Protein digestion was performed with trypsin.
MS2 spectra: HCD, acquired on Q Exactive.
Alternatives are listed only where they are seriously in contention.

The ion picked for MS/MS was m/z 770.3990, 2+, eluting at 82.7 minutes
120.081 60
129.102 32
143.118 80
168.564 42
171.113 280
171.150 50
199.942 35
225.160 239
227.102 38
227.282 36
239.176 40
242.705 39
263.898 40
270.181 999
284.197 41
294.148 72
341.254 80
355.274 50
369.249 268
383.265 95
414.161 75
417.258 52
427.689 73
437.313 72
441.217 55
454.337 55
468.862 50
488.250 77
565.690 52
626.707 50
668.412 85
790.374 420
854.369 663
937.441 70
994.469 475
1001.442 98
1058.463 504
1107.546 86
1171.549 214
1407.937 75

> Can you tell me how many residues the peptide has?
Length: 14 residues.

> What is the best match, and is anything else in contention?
{"GLVVLGFPSNDFM[Oxidation]K": "firm, 99%"}

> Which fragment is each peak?
y(2)	294.15
y(3)	441.22
y(7)	854.37
y(7)++	427.69
y(8)	1001.44
y(9)	1058.46
y(10)	1171.55
b(2)	171.11
b(3)	270.18
b(4)	369.25
y(1)-H2O	129.10
y(7)-CH4SO	790.37
y(8)-CH4SO	937.44
y(9)-CH4SO	994.47
y(10)-CH4SO	1107.55
b(7)-H2O	668.41
a(2)	143.12
a(4)	341.25
PSND internal	414.16
immonium F	120.08

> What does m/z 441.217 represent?
At m/z 441.217 the ion is y(3), which denotes the last 3 residues (FMK), charge 1+.